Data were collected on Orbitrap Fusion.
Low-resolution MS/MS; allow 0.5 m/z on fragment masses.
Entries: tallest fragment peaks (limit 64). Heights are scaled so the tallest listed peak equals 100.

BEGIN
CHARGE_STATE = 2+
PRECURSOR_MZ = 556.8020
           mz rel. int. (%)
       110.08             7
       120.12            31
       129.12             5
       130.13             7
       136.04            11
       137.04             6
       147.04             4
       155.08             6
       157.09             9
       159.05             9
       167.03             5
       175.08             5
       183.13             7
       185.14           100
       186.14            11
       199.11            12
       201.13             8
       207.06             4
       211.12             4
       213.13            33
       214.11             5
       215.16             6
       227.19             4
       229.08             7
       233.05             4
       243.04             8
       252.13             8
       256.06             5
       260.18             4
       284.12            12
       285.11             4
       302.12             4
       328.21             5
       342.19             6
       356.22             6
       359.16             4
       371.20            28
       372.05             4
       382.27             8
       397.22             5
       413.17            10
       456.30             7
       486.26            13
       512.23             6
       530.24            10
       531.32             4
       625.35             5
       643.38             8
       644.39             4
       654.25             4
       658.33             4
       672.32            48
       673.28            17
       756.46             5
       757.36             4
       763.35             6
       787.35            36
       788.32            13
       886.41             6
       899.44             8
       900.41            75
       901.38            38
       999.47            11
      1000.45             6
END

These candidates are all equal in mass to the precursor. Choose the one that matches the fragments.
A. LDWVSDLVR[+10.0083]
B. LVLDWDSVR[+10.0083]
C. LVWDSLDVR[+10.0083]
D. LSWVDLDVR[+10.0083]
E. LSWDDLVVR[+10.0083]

B

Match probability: 99%
Peak labels: 284.12: y2, 371.20: y3, 486.26: y4, 672.32: y5, 787.35: y6, 900.41: y7, 999.47: y8, 213.13: b2, 167.03: y1-H2O, 654.25: y5-H2O, 413.17: a4, 185.14: y1 or a2, 159.05: immonium W, 372.05: y3 isotope, 673.28: y5 isotope, 788.32: y6 isotope, 901.38: y7 isotope, 1000.45: y8 isotope